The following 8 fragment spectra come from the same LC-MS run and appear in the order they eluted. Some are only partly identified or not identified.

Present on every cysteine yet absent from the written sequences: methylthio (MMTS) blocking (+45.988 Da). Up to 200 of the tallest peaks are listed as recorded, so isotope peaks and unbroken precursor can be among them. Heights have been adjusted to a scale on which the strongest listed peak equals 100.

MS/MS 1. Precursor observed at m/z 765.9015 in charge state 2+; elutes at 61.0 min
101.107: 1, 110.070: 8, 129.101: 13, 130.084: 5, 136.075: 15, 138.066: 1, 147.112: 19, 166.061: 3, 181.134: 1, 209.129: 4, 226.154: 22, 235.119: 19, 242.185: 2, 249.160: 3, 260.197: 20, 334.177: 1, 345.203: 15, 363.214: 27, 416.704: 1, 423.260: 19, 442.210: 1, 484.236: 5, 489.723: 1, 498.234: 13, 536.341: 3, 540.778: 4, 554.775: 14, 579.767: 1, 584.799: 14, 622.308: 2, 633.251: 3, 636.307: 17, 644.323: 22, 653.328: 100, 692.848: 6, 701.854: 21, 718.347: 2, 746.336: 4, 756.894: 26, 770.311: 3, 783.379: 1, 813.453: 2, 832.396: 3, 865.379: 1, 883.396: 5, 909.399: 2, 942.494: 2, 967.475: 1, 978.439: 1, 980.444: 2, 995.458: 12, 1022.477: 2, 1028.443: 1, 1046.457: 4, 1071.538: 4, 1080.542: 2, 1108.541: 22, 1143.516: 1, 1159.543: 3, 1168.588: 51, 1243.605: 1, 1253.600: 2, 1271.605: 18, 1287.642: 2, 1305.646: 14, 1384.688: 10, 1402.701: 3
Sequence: KPHPEENYIYLK - 99%
Mods: none; Precursor error: +0.4 ppm; Residues the ladder does not order: none
Fragment matches: 653.328 (y10 2+), 1168.588 (y9), 363.214 (b3), 756.894 (precursor-H2O 2+), 644.323 (y10-H2O 2+), 1108.541 (b9), 226.154 (b2), 701.854 (y11 2+), 260.197 (y2), 235.119 (int. PH), 423.260 (y3), 147.112 (y1), 1271.605 (b10), 636.307 (b10 2+), 345.203 (b3-H2O), 136.075 (immonium Y), 584.799 (y9 2+), 1305.646 (y10), 554.775 (b9 2+), 498.234 (b8 2+), 129.101 (y1-H2O), 995.458 (b8), 1384.688 (b11), 110.070 (immonium H), 692.848 (b11 2+), 130.084 (y1-NH3), 1071.538 (y8), 746.336 (int. PEENYI), 209.129 (b2-NH3), 1402.701 (y11), 536.341 (y4), 832.396 (b7), 633.251 (int. PEENY), 1080.542 (a9), 242.185 (y2-H2O), 942.494 (y7), 1287.642 (y10-H2O), 813.453 (y6), 718.347 (b6), 1253.600 (b10-H2O), 1243.605 (a10), 416.704 (b7 2+), 978.439 (b8-NH3), 489.723 (b8-NH3 2+), 101.107 (a1)

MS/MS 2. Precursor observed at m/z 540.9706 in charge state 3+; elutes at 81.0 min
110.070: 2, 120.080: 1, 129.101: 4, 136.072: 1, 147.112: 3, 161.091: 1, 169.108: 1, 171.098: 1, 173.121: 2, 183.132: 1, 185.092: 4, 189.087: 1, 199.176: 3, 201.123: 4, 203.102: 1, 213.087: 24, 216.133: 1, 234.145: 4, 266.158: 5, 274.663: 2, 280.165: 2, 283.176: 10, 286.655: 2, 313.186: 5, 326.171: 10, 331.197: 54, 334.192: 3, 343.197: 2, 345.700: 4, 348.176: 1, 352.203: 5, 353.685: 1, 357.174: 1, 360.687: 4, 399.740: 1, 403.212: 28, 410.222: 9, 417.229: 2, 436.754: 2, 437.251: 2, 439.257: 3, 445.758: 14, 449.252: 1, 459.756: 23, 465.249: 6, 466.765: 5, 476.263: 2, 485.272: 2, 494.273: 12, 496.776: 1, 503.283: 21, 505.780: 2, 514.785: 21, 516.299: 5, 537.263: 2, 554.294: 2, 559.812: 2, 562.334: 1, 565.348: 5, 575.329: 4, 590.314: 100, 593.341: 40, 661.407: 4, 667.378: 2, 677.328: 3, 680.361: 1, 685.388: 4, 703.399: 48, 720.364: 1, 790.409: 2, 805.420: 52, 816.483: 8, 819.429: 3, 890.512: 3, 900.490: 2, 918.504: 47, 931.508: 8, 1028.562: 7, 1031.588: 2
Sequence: KHEVVPDILSTAPSK - 99%
Mods: none; Precursor error: +1.0 ppm; Residues the ladder does not order: K1-H2, E3-V4, T11-A12
Fragment matches: 590.314 (y6), 331.197 (y3), 805.420 (b7), 703.399 (y7), 918.504 (b8), 593.341 (b5), 403.212 (b7 2+), 213.087 (int. PD), 459.756 (b8 2+), 503.283 (y5), 514.785 (y10 2+), 494.273 (b4), 326.171 (int. PDI), 816.483 (y8), 931.508 (y9), 1028.562 (y10), 465.249 (int. HEVV), 516.299 (b9 2+), 565.348 (a5), 266.158 (b2), 352.203 (y7 2+), 313.186 (y3-H2O), 234.145 (y2), 575.329 (b5-H2O), 201.123 (int. LS), 129.101 (y1-H2O), 345.700 (b6 2+), 685.388 (y7-H2O), 185.092 (int. PS), 147.112 (y1), 890.512 (a8), 439.257 (int. PDIL), 505.780 (y10-H2O 2+), 1031.588 (b9), 476.263 (b4-H2O), 559.812 (b10 2+), 900.490 (b8-H2O), 286.655 (y6-H2O 2+), 343.197 (y7-H2O 2+), 110.070 (immonium H), 485.272 (y5-H2O), 399.740 (y8-H2O 2+), 189.087 (int. ST), 216.133 (y2-H2O), 161.091 (int. ST-CO), 357.174 (int. STAP)

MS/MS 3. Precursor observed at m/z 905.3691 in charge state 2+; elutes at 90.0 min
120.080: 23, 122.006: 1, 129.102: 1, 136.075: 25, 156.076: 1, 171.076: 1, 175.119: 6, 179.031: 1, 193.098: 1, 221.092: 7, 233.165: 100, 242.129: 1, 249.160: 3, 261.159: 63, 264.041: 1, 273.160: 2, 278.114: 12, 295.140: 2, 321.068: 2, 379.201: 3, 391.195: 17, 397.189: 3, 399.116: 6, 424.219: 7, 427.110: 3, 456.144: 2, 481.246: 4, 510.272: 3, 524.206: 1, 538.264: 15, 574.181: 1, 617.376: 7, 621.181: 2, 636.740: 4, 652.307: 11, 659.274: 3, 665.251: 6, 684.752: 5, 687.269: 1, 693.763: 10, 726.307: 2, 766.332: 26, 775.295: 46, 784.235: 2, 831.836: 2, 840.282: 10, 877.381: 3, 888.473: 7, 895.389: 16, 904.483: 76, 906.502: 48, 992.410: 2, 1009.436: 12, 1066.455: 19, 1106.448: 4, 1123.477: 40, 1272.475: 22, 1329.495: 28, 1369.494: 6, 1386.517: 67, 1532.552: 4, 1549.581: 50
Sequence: FIYGGCGGNENNFESR - 99%
Mods: only the fixed ones; Precursor error: -0.6 ppm; Residues the ladder does not order: E10-N11, E14-S15
Fragment matches: 233.165 (a2), 1386.517 (y13), 261.159 (b2), 1549.581 (y14), 775.295 (y14 2+), 1123.477 (y10), 1329.495 (y12), 136.075 (immonium Y), 120.080 (immonium F), 1272.475 (b12), 1066.455 (y9), 391.195 (y3), 895.389 (y7), 538.264 (b5), 278.114 (int. YGG), 1009.436 (y8), 652.307 (y5), 693.763 (y13 2+), 221.092 (int. YG), 424.219 (b3), 175.119 (y1), 665.251 (y12 2+), 1369.494 (y13-NH3), 684.752 (y13-H2O 2+), 636.740 (y11 2+), 481.246 (b4), 1532.552 (y14-NH3), 1106.448 (y10-NH3), 510.272 (a5), 877.381 (y7-H2O), 427.110 (int. YGGC), 831.836 (y15 2+), 321.068 (int. GGCG), 992.410 (y8-NH3), 687.269 (b6), 193.098 (int. YG-CO)

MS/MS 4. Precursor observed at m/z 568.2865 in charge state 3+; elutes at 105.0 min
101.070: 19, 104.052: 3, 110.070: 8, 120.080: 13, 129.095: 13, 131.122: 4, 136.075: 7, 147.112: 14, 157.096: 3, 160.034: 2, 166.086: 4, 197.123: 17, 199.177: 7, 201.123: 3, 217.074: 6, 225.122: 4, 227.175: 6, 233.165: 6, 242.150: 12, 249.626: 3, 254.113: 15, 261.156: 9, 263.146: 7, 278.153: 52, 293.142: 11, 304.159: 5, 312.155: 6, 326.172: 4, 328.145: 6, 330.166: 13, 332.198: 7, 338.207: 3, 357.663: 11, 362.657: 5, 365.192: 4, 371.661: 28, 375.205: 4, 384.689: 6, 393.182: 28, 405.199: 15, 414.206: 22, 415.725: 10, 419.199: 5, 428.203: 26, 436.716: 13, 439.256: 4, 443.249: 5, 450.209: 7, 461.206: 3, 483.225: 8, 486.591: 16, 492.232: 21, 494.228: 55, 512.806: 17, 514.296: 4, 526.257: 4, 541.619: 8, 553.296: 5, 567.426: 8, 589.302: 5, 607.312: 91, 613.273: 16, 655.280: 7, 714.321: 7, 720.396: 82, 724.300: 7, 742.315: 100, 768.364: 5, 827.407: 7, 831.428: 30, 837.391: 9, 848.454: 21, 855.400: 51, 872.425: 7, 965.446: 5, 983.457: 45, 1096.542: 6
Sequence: SPAHGYELQILTDMK - 99%
Mods: none; Precursor error: -1.1 ppm; Residues the ladder does not order: S1-G5, T12-D13
Fragment matches: 742.315 (b7), 607.312 (y5), 720.396 (y6), 494.228 (y4), 278.153 (y2), 855.400 (b8), 983.457 (b9), 831.428 (y7-NH3), 371.661 (b7 2+), 428.203 (b8 2+), 848.454 (y7), 492.232 (b9 2+), 101.070 (immonium Q), 613.273 (b6), 147.112 (y1), 330.166 (int. LTD), 242.150 (int. LQ), 415.725 (y7-H2O 2+), 837.391 (b8-H2O), 110.070 (immonium H), 483.225 (b9-H2O 2+), 714.321 (a7), 655.280 (int. PAHGYE), 724.300 (b7-H2O), 827.407 (a8), 136.075 (immonium Y), 450.209 (b5), 1096.542 (b10), 227.175 (int. IL), 312.155 (int. LTD-H2O), 419.199 (b8-H2O 2+), 589.302 (y5-H2O), 443.249 (int. ILTD), 362.657 (b7-H2O 2+), 304.159 (y5 2+), 965.446 (b9-H2O), 461.206 (int. LTDM), 157.096 (a2), 104.052 (immonium M)

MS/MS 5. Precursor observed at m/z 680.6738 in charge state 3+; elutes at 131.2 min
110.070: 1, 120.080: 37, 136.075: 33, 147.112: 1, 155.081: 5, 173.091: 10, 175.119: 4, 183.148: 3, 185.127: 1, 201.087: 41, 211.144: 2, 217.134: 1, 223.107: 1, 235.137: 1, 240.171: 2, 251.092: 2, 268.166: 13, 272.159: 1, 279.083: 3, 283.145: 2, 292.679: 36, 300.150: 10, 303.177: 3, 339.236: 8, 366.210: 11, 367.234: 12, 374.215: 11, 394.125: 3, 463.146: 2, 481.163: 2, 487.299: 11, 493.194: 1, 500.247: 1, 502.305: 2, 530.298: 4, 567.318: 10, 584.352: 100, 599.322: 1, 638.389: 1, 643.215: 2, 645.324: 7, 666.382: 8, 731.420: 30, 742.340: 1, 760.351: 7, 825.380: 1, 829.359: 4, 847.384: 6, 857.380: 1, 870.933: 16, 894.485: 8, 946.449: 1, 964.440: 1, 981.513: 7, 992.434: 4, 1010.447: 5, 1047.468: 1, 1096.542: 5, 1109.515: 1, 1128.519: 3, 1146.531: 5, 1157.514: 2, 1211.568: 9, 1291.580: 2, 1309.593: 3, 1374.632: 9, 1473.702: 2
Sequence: AEVPGLVYDDSYFPLAQR - 99%
Mods: none; Precursor error: -0.2 ppm; Residues the ladder does not order: A1-E2, P4-L6
Fragment matches: 584.352 (y5), 201.087 (b2), 120.080 (immonium F), 292.679 (y5 2+), 136.075 (immonium Y), 731.420 (y6), 870.933 (y15 2+), 268.166 (int. PGL), 367.234 (int. VPGL), 366.210 (y6 2+), 487.299 (y4), 374.215 (y3), 173.091 (a2), 567.318 (b6), 1374.632 (y11), 1211.568 (y10), 894.485 (y7), 666.382 (b7), 981.513 (y8), 645.324 (int. PGLVYD), 1146.531 (b11), 1096.542 (y9), 155.081 (int. PG), 530.298 (int. PGLVY), 175.119 (y1), 1128.519 (b11-H2O), 183.148 (int. PL-CO), 303.177 (y2), 1309.593 (b12), 394.125 (int. YDD), 1291.580 (b12-H2O), 211.144 (int. PL), 1473.702 (y12), 272.159 (a3), 185.127 (int. LA), 493.194 (int. VYDD), 638.389 (a7)

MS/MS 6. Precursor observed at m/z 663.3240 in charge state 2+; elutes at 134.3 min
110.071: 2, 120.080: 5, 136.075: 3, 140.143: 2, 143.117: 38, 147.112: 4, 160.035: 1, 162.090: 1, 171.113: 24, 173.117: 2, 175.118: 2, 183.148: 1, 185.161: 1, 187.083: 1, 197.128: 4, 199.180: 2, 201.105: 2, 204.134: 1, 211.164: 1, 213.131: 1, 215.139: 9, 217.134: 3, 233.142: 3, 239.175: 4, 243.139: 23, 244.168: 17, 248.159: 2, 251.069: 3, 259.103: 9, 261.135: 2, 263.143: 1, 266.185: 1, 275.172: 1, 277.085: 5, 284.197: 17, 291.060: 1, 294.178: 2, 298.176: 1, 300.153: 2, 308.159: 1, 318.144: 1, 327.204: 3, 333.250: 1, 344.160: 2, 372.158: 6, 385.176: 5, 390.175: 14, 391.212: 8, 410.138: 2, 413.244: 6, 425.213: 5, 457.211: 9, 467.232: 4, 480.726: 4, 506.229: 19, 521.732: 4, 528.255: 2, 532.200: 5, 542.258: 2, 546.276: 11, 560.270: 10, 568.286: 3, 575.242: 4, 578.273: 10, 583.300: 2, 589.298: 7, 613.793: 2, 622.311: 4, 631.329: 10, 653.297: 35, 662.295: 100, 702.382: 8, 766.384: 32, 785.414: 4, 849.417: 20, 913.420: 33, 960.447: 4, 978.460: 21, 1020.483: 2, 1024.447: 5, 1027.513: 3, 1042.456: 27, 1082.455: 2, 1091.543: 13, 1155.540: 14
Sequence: GILEM[+15.9949]LFDM[+15.9949]PK - 70%; GLLEM[+15.9949]LFDM[+15.9949]PK - 15%
Fragment matches for the leading candidate: 143.117 (a2), 653.297 (y5), 913.420 (y7), 766.384 (y6), 1042.456 (y8), 171.113 (b2), 978.460 (y8-CH4SO), 849.417 (y7-CH4SO), 506.229 (y4), 244.168 (y2), 284.197 (b3), 1155.540 (y9), 1091.543 (y9-CH4SO), 546.276 (y9-CH4SO 2+), 631.329 (precursor-CH4SO 2+), 560.270 (b5), 578.273 (y9 2+), 457.211 (y7 2+), 702.382 (y6-CH4SO), 589.298 (y5-CH4SO), 413.244 (b4), 1024.447 (y8-H2O), 120.080 (immonium F), 277.085 (int. EM[+15.9949]), 425.213 (y7-CH4SO 2+), 521.732 (y8 2+), 147.112 (y1), 327.204 (y3-CH4SO), 410.138 (int. FDM[+15.9949]), 542.258 (b5-H2O), 318.144 (y5-H2O 2+), 266.185 (b3-H2O)

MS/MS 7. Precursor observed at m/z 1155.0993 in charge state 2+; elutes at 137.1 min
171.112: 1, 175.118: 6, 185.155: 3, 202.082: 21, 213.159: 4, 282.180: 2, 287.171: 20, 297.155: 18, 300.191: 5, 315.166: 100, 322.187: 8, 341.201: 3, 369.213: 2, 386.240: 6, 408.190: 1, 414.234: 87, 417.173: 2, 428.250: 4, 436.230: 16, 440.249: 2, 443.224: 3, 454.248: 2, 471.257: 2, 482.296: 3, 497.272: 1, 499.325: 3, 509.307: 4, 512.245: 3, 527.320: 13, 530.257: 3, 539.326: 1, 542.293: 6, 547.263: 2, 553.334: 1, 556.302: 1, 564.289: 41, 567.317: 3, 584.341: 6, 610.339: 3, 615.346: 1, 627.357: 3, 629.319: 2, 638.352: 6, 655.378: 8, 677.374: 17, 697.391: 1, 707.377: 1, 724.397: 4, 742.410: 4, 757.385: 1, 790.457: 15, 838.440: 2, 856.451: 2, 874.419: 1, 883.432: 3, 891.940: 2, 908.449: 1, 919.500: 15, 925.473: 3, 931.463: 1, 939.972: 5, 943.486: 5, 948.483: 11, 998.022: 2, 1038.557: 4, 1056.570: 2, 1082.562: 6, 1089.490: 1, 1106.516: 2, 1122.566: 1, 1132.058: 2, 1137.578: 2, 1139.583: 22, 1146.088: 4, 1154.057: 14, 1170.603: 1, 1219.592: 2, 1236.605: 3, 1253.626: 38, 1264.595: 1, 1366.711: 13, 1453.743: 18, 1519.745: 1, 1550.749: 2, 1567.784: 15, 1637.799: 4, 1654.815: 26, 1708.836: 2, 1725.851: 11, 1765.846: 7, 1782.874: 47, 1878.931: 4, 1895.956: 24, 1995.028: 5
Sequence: NSLVIGASNSINGYELIQNFR - 99%
Mods: none; Precursor error: +1.3 ppm; Residues the ladder does not order: N1-S2
Fragment matches: 315.166 (b3), 414.234 (b4), 1782.874 (y16), 564.289 (y4), 1253.626 (y10), 1654.815 (y14), 1895.956 (y17), 1139.583 (y9), 202.082 (b2), 287.171 (a3), 297.155 (b3-H2O), 1453.743 (y12), 677.374 (y5), 436.230 (y3), 790.457 (y6), 919.500 (y7), 1567.784 (y13), 527.320 (b5), 1366.711 (y11), 1725.851 (y15), 948.483 (y17 2+), 322.187 (y2), 655.378 (b7), 1765.846 (y16-NH3), 175.118 (y1), 1082.562 (y8), 584.341 (b6), 386.240 (a4), 638.352 (b7-NH3), 939.972 (y17-NH3 2+), 300.191 (int. SLV), 943.486 (b10), 1995.028 (y18), 509.307 (b5-H2O), 213.159 (int. LV), 1146.088 (precursor-H2O 2+), 724.397 (b8-H2O), 742.410 (b8), 1878.931 (y17-NH3), 1038.557 (b11-H2O), 1637.799 (y14-NH3), 567.317 (b6-NH3), 925.473 (b10-H2O), 499.325 (a5), 1236.605 (y10-NH3), 883.432 (y16-NH3 2+), 891.940 (y16 2+), 547.263 (y4-NH3), 838.440 (b9-H2O), 998.022 (y18 2+), 1550.749 (y13-NH3), 1708.836 (y15-NH3), 856.451 (b9), 282.180 (int. SLV-H2O), 1056.570 (b11), 1519.745 (b15), 1170.603 (b12), 1122.566 (y9-NH3), 171.112 (int. IG)

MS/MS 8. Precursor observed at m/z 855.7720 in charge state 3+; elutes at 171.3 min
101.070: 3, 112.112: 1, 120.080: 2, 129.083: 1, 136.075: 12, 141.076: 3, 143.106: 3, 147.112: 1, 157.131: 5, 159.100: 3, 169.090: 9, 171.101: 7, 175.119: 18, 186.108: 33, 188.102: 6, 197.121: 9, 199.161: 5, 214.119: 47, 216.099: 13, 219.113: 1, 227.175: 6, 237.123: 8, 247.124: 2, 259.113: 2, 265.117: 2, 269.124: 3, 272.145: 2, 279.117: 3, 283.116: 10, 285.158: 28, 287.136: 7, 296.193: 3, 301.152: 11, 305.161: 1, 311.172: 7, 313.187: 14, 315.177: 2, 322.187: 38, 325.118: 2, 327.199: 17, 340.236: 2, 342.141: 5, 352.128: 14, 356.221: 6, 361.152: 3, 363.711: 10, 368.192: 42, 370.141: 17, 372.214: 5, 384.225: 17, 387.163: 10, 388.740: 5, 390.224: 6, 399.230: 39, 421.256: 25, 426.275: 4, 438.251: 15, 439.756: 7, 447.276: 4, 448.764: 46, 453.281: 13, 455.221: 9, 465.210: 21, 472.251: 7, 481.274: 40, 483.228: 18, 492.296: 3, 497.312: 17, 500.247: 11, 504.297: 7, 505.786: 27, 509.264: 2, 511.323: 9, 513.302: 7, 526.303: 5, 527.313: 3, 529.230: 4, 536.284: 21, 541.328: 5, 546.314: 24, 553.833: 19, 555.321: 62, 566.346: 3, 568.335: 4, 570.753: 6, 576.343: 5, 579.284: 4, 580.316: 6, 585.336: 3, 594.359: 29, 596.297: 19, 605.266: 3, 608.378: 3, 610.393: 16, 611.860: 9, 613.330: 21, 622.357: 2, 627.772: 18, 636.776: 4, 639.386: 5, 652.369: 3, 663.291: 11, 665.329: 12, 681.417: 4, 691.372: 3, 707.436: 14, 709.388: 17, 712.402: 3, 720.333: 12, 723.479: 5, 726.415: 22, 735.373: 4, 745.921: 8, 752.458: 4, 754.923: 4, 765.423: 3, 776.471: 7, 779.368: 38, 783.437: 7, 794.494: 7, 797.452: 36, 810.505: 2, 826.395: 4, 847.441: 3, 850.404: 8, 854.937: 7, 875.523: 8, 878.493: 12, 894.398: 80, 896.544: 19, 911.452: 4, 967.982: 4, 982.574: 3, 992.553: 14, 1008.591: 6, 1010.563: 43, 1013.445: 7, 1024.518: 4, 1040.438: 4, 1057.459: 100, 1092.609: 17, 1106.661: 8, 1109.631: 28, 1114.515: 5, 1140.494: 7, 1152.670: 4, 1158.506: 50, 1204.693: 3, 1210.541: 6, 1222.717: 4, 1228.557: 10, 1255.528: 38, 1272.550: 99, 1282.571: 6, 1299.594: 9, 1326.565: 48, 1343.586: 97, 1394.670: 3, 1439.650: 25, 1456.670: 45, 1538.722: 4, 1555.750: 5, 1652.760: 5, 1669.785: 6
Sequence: QGNSILLAVNVLANTYDNEDVFR - 99%
Mods: none; Precursor error: +2.8 ppm; Residues the ladder does not order: Q1-S4
Fragment matches: 1057.459 (y8), 1272.550 (y10), 1343.586 (y11), 894.398 (y7), 1158.506 (y9), 1326.565 (y11-NH3), 214.119 (int. VN), 1456.670 (y12), 1010.563 (b10), 322.187 (y2), 779.368 (y6), 1255.528 (y10-NH3), 797.452 (b8), 285.158 (int. AVN), 1109.631 (b11), 421.256 (y3), 1439.650 (y12-NH3), 726.415 (b7), 613.330 (b6), 536.284 (y4), 175.119 (y1), 627.772 (y10-H2O 2+), 1092.609 (b11-NH3), 709.388 (b7-NH3), 384.225 (int. AVNV), 313.187 (int. VNV), 992.553 (b10-H2O), 216.099 (int. NT), 136.075 (immonium Y), 720.333 (y12-NH3 2+), 665.329 (y5), 663.291 (y11-H2O 2+), 500.247 (b5), 387.163 (b4), 237.123 (int. TY-CO), 1140.494 (y9-H2O), 287.136 (int. ANT), 472.251 (a5), 1669.785 (y14), 227.175 (int. IL), 188.102 (int. NT-CO), 570.753 (y9-H2O 2+), 1555.750 (y13), 1652.760 (y14-NH3), 1024.518 (y18-H2O 2+), 636.776 (y10 2+), 426.275 (int. VNVL), 529.230 (y8 2+), 1538.722 (y13-NH3), 826.395 (y14-H2O 2+), 1040.438 (y8-NH3), 967.982 (y17-H2O 2+), 1222.717 (b12), 982.574 (a10), 101.070 (a1), 585.336 (a6), 269.124 (int. ANT-H2O), 265.117 (int. TY), 120.080 (immonium F), 305.161 (y2-NH3)

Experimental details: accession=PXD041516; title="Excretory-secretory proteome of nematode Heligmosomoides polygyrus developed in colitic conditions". The origin of the sample is Heligmosomoides polygyrus bakeri. The sample was digested using trypsin. Instrument: LTQ Orbitrap Elite.